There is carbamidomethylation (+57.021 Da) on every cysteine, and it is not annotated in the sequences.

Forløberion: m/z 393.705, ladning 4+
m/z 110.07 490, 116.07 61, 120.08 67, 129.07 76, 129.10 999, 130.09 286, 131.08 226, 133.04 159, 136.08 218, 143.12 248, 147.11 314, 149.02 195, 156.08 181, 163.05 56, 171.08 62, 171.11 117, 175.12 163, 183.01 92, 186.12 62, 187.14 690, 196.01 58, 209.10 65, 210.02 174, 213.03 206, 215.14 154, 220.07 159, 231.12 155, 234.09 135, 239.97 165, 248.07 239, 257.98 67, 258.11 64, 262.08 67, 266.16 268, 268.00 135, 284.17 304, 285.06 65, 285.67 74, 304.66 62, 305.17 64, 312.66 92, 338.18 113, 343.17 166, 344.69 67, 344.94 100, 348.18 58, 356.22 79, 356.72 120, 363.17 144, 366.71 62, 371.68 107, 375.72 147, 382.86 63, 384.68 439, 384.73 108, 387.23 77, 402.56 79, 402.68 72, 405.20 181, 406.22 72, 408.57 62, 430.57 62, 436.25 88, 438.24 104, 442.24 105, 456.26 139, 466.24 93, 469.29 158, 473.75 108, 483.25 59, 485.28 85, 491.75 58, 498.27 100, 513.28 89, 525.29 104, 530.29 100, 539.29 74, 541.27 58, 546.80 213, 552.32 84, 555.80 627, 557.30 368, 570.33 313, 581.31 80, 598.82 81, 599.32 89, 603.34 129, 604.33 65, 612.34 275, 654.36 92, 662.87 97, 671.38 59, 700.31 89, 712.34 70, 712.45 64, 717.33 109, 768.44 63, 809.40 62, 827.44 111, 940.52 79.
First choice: SCTLARDPTTGKHK
Certainty: near certain, 99%
Calculated monoisotopic mass: 1570.7886 Da
Backbone bonds with an ion: 9 of 13
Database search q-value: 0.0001
Measured neutral mass: 1570.791 Da
Residues whose order the peaks leave open: S1-C2, A5-D7, G11-K12
Fragment annotation:
110.07 imm. H
129.10 y1-H2O
130.09 y1-NH3
133.04 imm. C(cam)
147.11 y1
220.07 a2
248.07 b2
266.16 y2-H2O
284.17 y2
285.67 y5++
343.17 ARD internal
402.68 b7++
408.57 y11+++
442.24 y12+++
456.26 LARD internal
469.29 y4
546.80 y10-H2O++
552.32 y5-H2O
555.80 y10++
570.33 y5
603.34 y11-H2O++
612.34 y11++
654.36 y6-NH3
662.87 y12++
671.38 y6
768.44 y7

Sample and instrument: Species in the dataset: Homo sapiens and Mus musculus. Proteolysis was carried out with trypsin. Which instrument? Q Exactive.